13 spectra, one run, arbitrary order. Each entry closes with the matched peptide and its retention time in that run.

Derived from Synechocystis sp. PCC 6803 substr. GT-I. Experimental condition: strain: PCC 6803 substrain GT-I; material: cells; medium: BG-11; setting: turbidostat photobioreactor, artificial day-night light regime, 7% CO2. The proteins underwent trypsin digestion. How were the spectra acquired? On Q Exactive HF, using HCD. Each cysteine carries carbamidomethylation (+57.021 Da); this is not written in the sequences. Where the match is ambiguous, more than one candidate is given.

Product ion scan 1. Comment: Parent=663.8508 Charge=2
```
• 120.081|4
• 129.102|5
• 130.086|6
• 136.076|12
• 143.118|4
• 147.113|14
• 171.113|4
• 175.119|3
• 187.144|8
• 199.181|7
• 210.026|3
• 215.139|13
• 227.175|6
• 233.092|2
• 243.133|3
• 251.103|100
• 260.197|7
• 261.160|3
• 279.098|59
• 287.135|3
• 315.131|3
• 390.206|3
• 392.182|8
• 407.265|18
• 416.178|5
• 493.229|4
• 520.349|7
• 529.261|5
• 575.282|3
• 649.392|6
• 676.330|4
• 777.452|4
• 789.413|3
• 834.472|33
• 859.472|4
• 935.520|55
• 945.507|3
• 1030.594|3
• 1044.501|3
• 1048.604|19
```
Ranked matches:
#1 DYLTGQEIFLK (confidence 99%)
Fragment matches: [(120.081, "imm. F"), (129.102, "y1-H2O"), (130.086, "y1-NH3"), (136.076, "imm. Y"), (147.113, "y1"), (187.144, "internal LT-CO"), (215.139, "internal LT"), (243.133, "internal EI"), (251.103, "a2"), (260.197, "y2"), (261.160, "internal IF"), (279.098, "b2"), (287.135, "internal TGQ"), (315.131, "internal GQE"), (392.182, "b3"), (407.265, "y3"), (416.178, "internal TGQE"), (493.229, "b4"), (520.349, "y4"), (649.392, "y5"), (777.452, "y6"), (834.472, "y7"), (935.520, "y8"), (1030.594, "y9-H2O"), (1048.604, "y9")]
RT: 52.9 min

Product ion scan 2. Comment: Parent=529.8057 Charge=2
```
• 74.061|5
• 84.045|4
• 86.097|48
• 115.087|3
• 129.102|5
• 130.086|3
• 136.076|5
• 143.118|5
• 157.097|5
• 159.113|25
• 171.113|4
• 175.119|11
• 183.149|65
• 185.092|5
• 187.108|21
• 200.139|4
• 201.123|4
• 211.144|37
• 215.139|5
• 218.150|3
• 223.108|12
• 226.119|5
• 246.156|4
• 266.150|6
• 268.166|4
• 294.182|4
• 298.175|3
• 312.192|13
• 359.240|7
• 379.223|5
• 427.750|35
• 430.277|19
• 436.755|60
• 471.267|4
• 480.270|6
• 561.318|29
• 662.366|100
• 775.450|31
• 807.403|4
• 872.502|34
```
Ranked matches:
#1 VSPLTMAIAR (confidence 99%)
Fragment matches: [(74.061, "imm. T"), (86.097, "imm. L/I"), (157.097, "internal SP-CO"), (159.113, "a2"), (175.119, "y1"), (183.149, "internal PL-CO"), (185.092, "internal SP"), (187.108, "b2"), (211.144, "internal PL"), (215.139, "internal LT"), (246.156, "y2"), (266.150, "b3-H2O"), (294.182, "internal PLT-H2O"), (298.175, "internal SPL"), (312.192, "internal PLT"), (359.240, "y3"), (379.223, "y7-H2O++"), (427.750, "y8-H2O++"), (430.277, "y4"), (436.755, "y8++"), (471.267, "y9-H2O++"), (480.270, "y9++"), (561.318, "y5"), (662.366, "y6"), (775.450, "y7"), (872.502, "y8")]
RT: 42.8 min

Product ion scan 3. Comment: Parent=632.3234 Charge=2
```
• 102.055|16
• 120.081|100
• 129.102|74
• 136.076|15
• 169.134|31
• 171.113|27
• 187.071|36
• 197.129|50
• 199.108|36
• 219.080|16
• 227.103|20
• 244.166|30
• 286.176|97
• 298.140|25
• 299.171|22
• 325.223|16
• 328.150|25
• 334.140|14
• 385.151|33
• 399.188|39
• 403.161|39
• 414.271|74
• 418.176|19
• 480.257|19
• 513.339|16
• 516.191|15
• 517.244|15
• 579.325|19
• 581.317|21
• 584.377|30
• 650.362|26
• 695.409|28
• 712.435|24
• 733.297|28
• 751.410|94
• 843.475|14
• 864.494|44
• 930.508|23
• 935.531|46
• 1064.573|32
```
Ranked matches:
#1 EGFSMQAVKPVA (confidence 99%)
Fragment matches: [(102.055, "a1"), (120.081, "imm. F"), (171.113, "y2-H2O"), (187.071, "b2"), (286.176, "y3"), (299.171, "internal QAV"), (325.223, "internal VKP"), (334.140, "b3"), (403.161, "b4-H2O"), (414.271, "y4"), (418.176, "internal SMQA"), (513.339, "y5"), (584.377, "y6"), (695.409, "y7-NH3"), (712.435, "y7"), (733.297, "b7-H2O"), (843.475, "y8"), (930.508, "y9")]
Likely interfering peptide: TPEAITAVGTFR, 2+, precursor 631.84. Ions: b2 199.108, b3 328.150, b4 399.188, y4 480.257, y5 579.325, y6 650.362, y7 751.410, y8 864.494, y9 935.531, y10 1064.573
RT: 40.4 min

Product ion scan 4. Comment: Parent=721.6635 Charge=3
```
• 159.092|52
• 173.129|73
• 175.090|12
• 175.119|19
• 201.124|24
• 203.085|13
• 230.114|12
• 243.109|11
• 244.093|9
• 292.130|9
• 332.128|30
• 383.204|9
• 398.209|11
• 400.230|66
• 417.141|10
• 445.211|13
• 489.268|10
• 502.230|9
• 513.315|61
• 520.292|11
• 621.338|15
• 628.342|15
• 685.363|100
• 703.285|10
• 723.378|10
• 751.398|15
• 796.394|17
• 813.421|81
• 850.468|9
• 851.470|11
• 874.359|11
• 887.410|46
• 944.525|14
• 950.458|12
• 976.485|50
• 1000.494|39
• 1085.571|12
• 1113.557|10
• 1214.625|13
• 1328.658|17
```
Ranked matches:
#1 SLWDDQEANQYQGDLPQR (confidence 99%)
Fragment matches: [(159.092, "imm. W"), (173.129, "a2"), (175.119, "y1"), (201.124, "b2"), (243.109, "internal NQ"), (244.093, "internal DQ"), (292.130, "internal QY"), (383.204, "y3-NH3"), (398.209, "y7-H2O++"), (400.230, "y3"), (417.141, "internal WDD"), (502.230, "b4"), (513.315, "y4"), (628.342, "y5"), (685.363, "y6"), (796.394, "y7-NH3"), (813.421, "y7"), (874.359, "b7"), (976.485, "y8")]
RT: 44.0 min

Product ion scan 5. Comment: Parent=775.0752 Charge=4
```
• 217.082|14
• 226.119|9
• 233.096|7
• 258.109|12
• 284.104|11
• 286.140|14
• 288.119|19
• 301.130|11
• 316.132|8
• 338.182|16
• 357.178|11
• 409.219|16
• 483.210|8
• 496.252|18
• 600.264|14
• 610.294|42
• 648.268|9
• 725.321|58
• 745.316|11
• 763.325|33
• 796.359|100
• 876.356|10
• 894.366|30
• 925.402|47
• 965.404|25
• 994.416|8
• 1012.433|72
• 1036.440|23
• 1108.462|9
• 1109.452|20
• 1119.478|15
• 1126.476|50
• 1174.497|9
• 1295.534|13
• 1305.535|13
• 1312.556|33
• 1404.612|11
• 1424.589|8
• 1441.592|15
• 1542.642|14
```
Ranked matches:
#1 VGEAGADYMAATADTMTEWNSEADNSAYR (confidence 99%)
Fragment matches: [(217.082, "internal DT"), (233.096, "internal TM"), (258.109, "internal GEA"), (286.140, "b3"), (288.119, "internal TAD"), (301.130, "internal WN"), (316.132, "internal EW"), (338.182, "y2"), (357.178, "b4"), (409.219, "y3"), (496.252, "y4"), (600.264, "b7"), (610.294, "y5"), (648.268, "y11-NH3++"), (725.321, "y6"), (745.316, "b8-H2O"), (763.325, "b8"), (796.359, "y7"), (876.356, "b9-H2O"), (894.366, "b9"), (925.402, "y8"), (965.404, "b10"), (994.416, "y9-H2O"), (1012.433, "y9"), (1036.440, "b11"), (1108.462, "y10-H2O"), (1109.452, "y10-NH3"), (1119.478, "b12-H2O"), (1126.476, "y10"), (1295.534, "y11-NH3"), (1305.535, "b14-H2O"), (1312.556, "y11"), (1424.589, "b15"), (1441.592, "y12"), (1542.642, "y13")]
RT: 54.1 min

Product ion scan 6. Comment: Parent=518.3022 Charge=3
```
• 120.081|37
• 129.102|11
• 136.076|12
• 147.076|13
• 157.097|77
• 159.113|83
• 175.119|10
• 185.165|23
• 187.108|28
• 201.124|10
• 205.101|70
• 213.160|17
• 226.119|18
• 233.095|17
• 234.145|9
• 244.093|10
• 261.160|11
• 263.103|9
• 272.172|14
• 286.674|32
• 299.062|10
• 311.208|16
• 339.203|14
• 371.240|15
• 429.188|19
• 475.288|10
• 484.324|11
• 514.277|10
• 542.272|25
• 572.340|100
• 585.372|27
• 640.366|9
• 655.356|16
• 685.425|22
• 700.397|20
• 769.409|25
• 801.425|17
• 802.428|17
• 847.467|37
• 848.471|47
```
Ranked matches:
#1 LVLEGQEVLPGAISK (confidence 99%)
Fragment matches: [(129.102, "y1-H2O"), (185.165, "a2"), (201.124, "y4-NH3++"), (213.160, "b2"), (226.119, "internal PGA"), (234.145, "y2"), (286.674, "y6++"), (339.203, "internal LPGA"), (475.288, "y5"), (572.340, "y6"), (640.366, "b6"), (685.425, "y7"), (769.409, "b7")]
RT: 47.8 min

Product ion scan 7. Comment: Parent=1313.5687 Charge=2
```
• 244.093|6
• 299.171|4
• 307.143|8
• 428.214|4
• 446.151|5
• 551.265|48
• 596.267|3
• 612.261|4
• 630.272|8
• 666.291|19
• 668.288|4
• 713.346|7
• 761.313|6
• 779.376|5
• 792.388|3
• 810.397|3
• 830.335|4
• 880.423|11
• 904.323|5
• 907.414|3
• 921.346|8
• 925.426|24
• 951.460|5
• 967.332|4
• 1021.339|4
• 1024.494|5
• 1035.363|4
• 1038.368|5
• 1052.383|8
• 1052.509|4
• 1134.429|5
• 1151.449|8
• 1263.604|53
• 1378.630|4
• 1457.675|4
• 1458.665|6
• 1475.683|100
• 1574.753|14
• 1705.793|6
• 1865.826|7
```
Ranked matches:
#1 AINESDMCMVPDPNTATIDPFCK (confidence 99%)
Fragment matches: [(244.093, "internal NE"), (299.171, "b3"), (307.143, "y2"), (428.214, "b4"), (446.151, "internal NESD"), (551.265, "y4"), (596.267, "internal PDPNTA"), (612.261, "b6-H2O"), (630.272, "b6"), (666.291, "y5"), (761.313, "b7"), (779.376, "y6"), (880.423, "y7"), (904.323, "b8-NH3"), (921.346, "b8"), (951.460, "y8"), (1035.363, "b9-NH3"), (1052.383, "b9"), (1052.509, "y9"), (1134.429, "b10-NH3"), (1151.449, "b10"), (1263.604, "y11"), (1378.630, "y12"), (1457.675, "y13-H2O"), (1458.665, "y13-NH3"), (1475.683, "y13"), (1574.753, "y14"), (1705.793, "y15"), (1865.826, "y16")]
RT: 55.2 min

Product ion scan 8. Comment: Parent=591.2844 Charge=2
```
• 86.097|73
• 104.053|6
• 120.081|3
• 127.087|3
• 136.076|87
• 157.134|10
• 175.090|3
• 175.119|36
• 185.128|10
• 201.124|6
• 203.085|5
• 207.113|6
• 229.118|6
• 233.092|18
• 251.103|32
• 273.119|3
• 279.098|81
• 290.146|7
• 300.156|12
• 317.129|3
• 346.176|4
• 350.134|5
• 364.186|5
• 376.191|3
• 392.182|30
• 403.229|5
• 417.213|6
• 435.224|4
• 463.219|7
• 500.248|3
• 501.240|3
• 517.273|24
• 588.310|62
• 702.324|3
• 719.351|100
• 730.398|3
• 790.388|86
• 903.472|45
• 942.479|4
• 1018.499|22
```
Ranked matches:
#1 YDLAMANIDR (confidence 99%)
Fragment matches: [(86.097, "imm. L/I"), (104.053, "imm. M"), (136.076, "imm. Y"), (157.134, "internal LA-CO"), (175.090, "internal AM-CO"), (175.119, "y1"), (185.128, "internal LA"), (201.124, "internal DL-CO"), (203.085, "internal AM"), (229.118, "internal DL"), (251.103, "a2"), (273.119, "y2-NH3"), (279.098, "b2"), (290.146, "y2"), (300.156, "internal DLA"), (317.129, "internal MAN"), (364.186, "a3"), (392.182, "b3"), (403.229, "y3"), (435.224, "a4"), (463.219, "b4"), (500.248, "y4-NH3"), (501.240, "y9-NH3++"), (517.273, "y4"), (588.310, "y5"), (702.324, "y6-NH3"), (719.351, "y6"), (790.388, "y7"), (903.472, "y8"), (1018.499, "y9")]
RT: 40.5 min

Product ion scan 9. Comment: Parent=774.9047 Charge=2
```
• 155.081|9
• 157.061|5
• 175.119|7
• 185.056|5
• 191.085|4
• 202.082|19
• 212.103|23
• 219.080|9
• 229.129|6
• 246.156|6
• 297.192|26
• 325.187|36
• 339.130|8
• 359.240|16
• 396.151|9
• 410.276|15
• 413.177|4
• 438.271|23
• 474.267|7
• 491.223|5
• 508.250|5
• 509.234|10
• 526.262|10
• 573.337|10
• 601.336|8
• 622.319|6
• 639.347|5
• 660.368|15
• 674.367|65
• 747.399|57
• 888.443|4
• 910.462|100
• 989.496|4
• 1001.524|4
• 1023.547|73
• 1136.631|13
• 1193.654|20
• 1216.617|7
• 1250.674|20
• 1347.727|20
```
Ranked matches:
#1 SNPGGLLYSSVDIAR (confidence 99%)
Fragment matches: [(155.081, "internal PG"), (175.119, "y1"), (185.056, "b2-NH3"), (202.082, "b2"), (212.103, "internal NP"), (229.129, "y2-NH3"), (246.156, "y2"), (325.187, "internal PGGL"), (339.130, "b4-NH3"), (359.240, "y3"), (396.151, "b5-NH3"), (413.177, "b5"), (438.271, "internal PGGLL"), (474.267, "y4"), (508.250, "b6-H2O"), (509.234, "b6-NH3"), (526.262, "b6"), (573.337, "y5"), (601.336, "internal PGGLLY"), (622.319, "b7-NH3"), (639.347, "b7"), (660.368, "y6"), (674.367, "y13++"), (747.399, "y7"), (910.462, "y8"), (1023.547, "y9"), (1136.631, "y10"), (1193.654, "y11"), (1250.674, "y12"), (1347.727, "y13")]
RT: 46.9 min

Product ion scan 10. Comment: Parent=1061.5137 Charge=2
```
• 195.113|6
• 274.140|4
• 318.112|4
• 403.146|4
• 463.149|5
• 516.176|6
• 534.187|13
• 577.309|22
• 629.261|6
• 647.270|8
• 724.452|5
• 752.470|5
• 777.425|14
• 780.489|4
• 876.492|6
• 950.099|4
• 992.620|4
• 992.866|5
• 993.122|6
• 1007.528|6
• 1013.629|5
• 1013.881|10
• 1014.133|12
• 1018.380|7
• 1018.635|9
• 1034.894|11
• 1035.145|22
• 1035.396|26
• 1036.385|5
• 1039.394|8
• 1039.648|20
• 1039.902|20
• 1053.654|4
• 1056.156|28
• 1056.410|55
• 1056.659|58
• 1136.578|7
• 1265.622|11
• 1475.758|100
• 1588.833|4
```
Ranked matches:
#1 TDMDALPIEEMVSLPFASR (confidence 99%)
Fragment matches: [(318.112, "internal MDA"), (463.149, "b4"), (516.176, "b5-H2O"), (534.187, "b5"), (577.309, "y5"), (629.261, "b6-H2O"), (647.270, "b6"), (777.425, "y7"), (876.492, "y8"), (1007.528, "y9"), (1136.578, "y10"), (1265.622, "y11"), (1475.758, "y13"), (1588.833, "y14")]
RT: 73.0 min

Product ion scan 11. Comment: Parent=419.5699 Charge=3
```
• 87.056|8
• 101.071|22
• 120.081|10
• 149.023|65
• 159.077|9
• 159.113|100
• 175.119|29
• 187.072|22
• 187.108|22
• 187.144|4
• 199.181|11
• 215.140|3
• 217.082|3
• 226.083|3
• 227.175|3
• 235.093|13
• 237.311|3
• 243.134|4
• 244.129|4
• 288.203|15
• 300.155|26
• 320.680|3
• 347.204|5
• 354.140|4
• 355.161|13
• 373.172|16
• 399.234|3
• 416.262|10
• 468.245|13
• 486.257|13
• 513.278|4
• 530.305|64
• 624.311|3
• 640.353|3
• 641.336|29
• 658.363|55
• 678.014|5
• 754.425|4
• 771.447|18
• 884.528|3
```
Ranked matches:
#1 SVGELLQNQIR (confidence 99%)
Fragment matches: [(87.056, "imm. N"), (101.071, "imm. Q"), (159.077, "internal GE-CO"), (159.113, "a2"), (175.119, "y1"), (187.072, "internal GE"), (187.108, "b2"), (199.181, "internal LL-CO"), (215.140, "internal EL-CO"), (227.175, "internal LL"), (243.134, "internal EL"), (244.129, "b3"), (288.203, "y2"), (300.155, "internal GEL"), (355.161, "b4-H2O"), (373.172, "b4"), (399.234, "y3-NH3"), (416.262, "y3"), (468.245, "b5-H2O"), (486.257, "b5"), (513.278, "y4-NH3"), (530.305, "y4"), (641.336, "y5-NH3"), (658.363, "y5"), (754.425, "y6-NH3"), (771.447, "y6"), (884.528, "y7")]
RT: 39.8 min

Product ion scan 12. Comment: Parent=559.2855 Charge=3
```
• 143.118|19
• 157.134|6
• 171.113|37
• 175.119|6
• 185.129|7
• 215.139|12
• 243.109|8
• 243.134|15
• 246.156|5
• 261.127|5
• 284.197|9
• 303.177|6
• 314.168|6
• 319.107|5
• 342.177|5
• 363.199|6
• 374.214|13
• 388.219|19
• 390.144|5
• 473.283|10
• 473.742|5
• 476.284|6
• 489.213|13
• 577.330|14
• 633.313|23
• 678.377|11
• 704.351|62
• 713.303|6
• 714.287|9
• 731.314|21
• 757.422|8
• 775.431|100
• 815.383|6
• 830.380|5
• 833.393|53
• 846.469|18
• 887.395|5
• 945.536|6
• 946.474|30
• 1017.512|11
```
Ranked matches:
#1 GNM(ox)AVGGQVAPTTITSR (confidence 99%)
Fragment matches: [(175.119, "y1"), (215.139, "internal TI"), (243.109, "internal GGQ"), (319.107, "b3"), (342.177, "internal VGGQ"), (363.199, "y3"), (388.219, "y7++"), (390.144, "b4"), (476.284, "y4"), (489.213, "b5"), (577.330, "y5"), (678.377, "y6"), (713.303, "b8-H2O"), (714.287, "b8-NH3"), (731.314, "b8"), (757.422, "y7-H2O"), (775.431, "y7"), (830.380, "b9"), (846.469, "y8"), (945.536, "y9")]
Likely interfering peptide: VALEACVQAR, 2+, precursor 558.79. Ions: b2 171.113, y2 246.156, b3 284.197, y3 374.214, y4 473.283, y5 633.313, y6 704.351, y7 833.393, y8 946.474, y9 1017.512
RT: 30.4 min

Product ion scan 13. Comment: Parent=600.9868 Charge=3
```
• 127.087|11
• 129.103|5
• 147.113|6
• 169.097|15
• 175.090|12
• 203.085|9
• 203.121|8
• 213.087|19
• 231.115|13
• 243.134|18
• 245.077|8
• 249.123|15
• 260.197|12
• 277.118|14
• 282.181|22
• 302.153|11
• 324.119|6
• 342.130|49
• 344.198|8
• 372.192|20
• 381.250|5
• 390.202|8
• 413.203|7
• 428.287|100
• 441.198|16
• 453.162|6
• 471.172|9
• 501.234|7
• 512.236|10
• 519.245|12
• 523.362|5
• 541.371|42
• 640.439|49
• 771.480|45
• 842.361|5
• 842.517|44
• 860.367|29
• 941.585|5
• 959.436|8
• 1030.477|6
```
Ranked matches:
#1 EFLEPDEVAMVLPALK (confidence 99%)
Fragment matches: [(129.103, "y1-H2O"), (147.113, "y1"), (169.097, "internal PA"), (175.090, "internal AM-CO"), (203.085, "internal AM"), (203.121, "internal MV-CO"), (213.087, "internal PD"), (231.115, "internal MV"), (243.134, "internal LE"), (245.077, "internal DE"), (249.123, "a2"), (260.197, "y2"), (277.118, "b2"), (282.181, "internal LPA"), (302.153, "internal VAM"), (324.119, "internal EPD-H2O"), (342.130, "internal EPD"), (344.198, "internal MVL"), (372.192, "b3-H2O"), (381.250, "internal VLPA"), (390.202, "b3"), (428.287, "y4"), (441.198, "internal PDEV"), (471.172, "internal EPDE"), (501.234, "b4-H2O"), (512.236, "internal PDEVA"), (519.245, "b4"), (541.371, "y5"), (640.439, "y6"), (771.480, "y7"), (842.361, "b7-H2O"), (842.517, "y8"), (860.367, "b7"), (941.585, "y9"), (959.436, "b8"), (1030.477, "b9")]
RT: 67.0 min